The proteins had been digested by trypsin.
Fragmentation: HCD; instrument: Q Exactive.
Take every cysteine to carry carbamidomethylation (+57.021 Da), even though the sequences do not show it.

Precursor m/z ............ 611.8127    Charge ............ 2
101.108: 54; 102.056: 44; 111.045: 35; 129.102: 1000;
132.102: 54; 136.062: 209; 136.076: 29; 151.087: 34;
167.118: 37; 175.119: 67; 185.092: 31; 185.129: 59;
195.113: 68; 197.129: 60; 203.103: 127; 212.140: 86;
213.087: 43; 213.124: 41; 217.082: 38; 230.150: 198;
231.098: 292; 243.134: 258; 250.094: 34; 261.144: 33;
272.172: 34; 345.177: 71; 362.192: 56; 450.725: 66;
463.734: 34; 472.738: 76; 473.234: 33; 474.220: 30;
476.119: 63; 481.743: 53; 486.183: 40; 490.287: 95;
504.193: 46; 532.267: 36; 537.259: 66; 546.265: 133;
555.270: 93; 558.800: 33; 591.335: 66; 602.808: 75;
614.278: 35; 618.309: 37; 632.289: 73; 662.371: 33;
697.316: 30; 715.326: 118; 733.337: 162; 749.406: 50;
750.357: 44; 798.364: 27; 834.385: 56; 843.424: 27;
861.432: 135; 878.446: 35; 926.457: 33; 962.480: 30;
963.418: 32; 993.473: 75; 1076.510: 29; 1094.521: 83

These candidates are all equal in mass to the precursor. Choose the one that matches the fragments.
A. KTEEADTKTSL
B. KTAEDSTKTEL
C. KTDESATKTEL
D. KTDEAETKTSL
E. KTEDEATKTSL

Option C. Looking at matched b and y ions, we get 5 for A, 14 for B, 19 for C, 9 for D and 7 for E.

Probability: 99%
Explained peaks:
101.108,a1
102.056,Imm-E
132.102,y1
203.103,int(TE-CO)
212.140,b2-H2O
213.087,int(TE-H2O)
213.124,b2-NH3
217.082,int(TD)
230.150,b2
231.098,int(TE)
243.134,y2-H2O
261.144,y2
345.177,b3
362.192,y3
472.738,b9-H2O^2+
473.234,b9-NH3^2+
474.220,b4
481.743,b9^2+
490.287,y4
537.259,b10-H2O^2+
546.265,b10^2+
591.335,y5
602.808,precursor-H2O^2+
614.278,b6-H2O
632.289,b6
662.371,y6
715.326,b7-H2O
733.337,b7
749.406,y7
843.424,b8-H2O
861.432,b8
878.446,y8
962.480,b9
993.473,y9
1076.510,y10-H2O
1094.521,y10